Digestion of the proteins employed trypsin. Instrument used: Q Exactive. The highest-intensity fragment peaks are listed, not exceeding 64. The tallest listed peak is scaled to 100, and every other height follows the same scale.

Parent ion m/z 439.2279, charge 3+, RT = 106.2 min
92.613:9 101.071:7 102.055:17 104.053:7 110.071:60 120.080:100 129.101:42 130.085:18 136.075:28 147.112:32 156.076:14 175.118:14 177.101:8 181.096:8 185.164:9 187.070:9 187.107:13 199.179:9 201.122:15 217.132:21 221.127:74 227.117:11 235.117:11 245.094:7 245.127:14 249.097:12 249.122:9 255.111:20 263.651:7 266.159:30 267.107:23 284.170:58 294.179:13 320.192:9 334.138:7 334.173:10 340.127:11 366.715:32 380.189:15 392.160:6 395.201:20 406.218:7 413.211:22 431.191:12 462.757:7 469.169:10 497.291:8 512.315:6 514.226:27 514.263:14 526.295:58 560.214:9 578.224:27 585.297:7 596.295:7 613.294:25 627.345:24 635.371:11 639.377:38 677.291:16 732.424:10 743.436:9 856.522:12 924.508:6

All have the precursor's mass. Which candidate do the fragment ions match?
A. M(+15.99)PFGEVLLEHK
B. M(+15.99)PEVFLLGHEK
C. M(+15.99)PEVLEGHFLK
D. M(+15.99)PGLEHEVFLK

A: M(+15.99)PFGEVLLEHK. Counting the matched b and y ions gives 13 for A, 4 for B, 3 for C and 4 for D.

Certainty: near certain, 99%
Labelled peaks: imm(E) at 102.055, imm(M) at 104.053, imm(H) at 110.071, imm(F) at 120.080, y1-H2O+ at 129.101, y1-NH3+ at 130.085, y1+ at 147.112, b2-CH4SO+ at 181.096, int(GE) at 187.070, int(PF-CO) at 217.132, b2+ at 245.094, int(PF) at 245.127, int(EH-H2O) at 249.097, y4++ at 263.651, y2-H2O+ at 266.159, int(EH) at 267.107, y2+ at 284.170, y5++ at 320.192, int(FGE) at 334.138, int(LEH) at 380.189, b3+ at 392.160, y3-H2O+ at 395.201, y3+ at 413.211, int(PFGE) at 431.191, y8++ at 462.757, b5-CH4SO+ at 514.226, y4+ at 526.295, b5-H2O+ at 560.214, b5+ at 578.224, b6-CH4SO+ at 613.294, y5+ at 639.377, b6+ at 677.291, y8+ at 924.508